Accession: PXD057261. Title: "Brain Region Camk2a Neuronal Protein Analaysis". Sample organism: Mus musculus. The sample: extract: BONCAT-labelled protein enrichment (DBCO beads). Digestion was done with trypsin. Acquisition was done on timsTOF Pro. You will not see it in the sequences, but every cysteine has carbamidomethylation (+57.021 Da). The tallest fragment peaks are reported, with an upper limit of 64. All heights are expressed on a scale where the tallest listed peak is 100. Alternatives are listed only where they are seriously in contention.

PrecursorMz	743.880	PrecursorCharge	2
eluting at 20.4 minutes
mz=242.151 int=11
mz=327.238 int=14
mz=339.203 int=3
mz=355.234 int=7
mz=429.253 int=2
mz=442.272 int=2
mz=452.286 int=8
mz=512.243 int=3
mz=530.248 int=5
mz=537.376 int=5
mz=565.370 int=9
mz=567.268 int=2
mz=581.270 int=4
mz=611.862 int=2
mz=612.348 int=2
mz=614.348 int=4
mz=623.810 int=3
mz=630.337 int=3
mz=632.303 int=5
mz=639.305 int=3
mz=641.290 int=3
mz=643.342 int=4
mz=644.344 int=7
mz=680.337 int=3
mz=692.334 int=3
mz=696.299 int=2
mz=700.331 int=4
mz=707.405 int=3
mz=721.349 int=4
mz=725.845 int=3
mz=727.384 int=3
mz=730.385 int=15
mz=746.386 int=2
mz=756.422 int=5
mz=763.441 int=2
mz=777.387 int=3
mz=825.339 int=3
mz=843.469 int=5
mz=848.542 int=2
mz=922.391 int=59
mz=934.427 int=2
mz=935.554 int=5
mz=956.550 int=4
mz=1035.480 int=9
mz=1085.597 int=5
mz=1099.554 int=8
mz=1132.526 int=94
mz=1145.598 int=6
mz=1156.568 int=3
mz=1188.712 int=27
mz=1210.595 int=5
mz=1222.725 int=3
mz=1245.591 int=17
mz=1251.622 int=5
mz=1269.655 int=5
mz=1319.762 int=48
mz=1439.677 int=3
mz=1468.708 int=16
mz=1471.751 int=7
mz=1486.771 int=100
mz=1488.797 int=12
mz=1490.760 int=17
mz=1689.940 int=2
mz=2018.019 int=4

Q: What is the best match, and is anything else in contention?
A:
- LGALPLPEDNYER, 0.99

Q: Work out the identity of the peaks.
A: 242.15 [b3], 327.24 [a4], 339.20 [int. GALP], 355.23 [b4], 452.29 [b5], 537.38 [a6], 565.37 [b6], 581.27 [y4], 696.30 [y5], 825.34 [y6], 922.39 [y7], 1035.48 [y8], 1132.53 [y9]

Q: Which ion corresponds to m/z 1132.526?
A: It is y9 at m/z 1132.526: the last 9 residues (PLPEDNYER), charge 1+.

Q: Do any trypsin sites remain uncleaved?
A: It has none.

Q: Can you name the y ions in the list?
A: y4, y5, y6, y7, y8 and y9.